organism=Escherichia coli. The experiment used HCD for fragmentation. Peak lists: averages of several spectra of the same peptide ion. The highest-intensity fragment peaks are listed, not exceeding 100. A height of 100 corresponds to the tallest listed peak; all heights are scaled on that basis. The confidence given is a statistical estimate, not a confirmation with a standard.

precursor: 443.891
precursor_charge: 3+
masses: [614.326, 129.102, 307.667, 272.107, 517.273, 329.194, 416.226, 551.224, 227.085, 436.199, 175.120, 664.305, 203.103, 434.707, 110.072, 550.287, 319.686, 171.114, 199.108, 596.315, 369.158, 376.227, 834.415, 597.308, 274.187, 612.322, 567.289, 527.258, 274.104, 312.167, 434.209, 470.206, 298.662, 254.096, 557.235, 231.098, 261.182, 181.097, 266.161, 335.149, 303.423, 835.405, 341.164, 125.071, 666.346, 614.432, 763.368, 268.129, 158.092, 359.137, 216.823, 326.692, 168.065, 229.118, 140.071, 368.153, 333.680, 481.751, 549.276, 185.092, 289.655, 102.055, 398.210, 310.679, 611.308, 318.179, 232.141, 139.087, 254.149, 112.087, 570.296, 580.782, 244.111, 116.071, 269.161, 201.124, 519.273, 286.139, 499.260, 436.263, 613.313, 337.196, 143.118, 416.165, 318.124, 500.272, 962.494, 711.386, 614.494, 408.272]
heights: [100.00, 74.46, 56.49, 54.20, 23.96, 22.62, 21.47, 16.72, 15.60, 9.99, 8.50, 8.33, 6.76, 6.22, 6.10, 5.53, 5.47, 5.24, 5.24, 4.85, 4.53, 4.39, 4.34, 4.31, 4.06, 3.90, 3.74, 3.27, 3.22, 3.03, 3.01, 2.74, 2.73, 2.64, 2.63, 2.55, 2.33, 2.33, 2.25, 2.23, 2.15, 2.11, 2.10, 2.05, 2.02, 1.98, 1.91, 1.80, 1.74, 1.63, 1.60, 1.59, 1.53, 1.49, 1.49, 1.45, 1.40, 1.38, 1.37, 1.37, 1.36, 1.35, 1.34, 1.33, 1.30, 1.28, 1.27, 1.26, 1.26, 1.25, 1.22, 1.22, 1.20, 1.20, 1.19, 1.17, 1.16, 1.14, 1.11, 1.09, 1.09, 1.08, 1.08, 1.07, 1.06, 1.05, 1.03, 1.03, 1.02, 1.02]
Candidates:
* TEHKAVLDTC(cam)R	0.90
Modified residues: carbamidomethylation on C10 | Matched intensity: 16% | Protein: Cysteine desulfurase IscS (iscS, P0A6B7) | Taxon: Escherichia coli
Ion assignments: y1 175.120, y2 335.149, y3 436.199, y4 551.224, y5 664.305, y6 763.368, y7 834.415, y8 962.494, y8(2+) 481.751, y9(2+) 550.287, b2 231.098, b3 368.153, b5 567.289, b6 666.346, b6(2+) 333.680, y1-17 158.092, y2-17 318.124, b5-18 549.276, a2 203.103, imm(E) 102.055, imm(H) 110.072, imm(R-17) 112.087, y7 isotope 835.405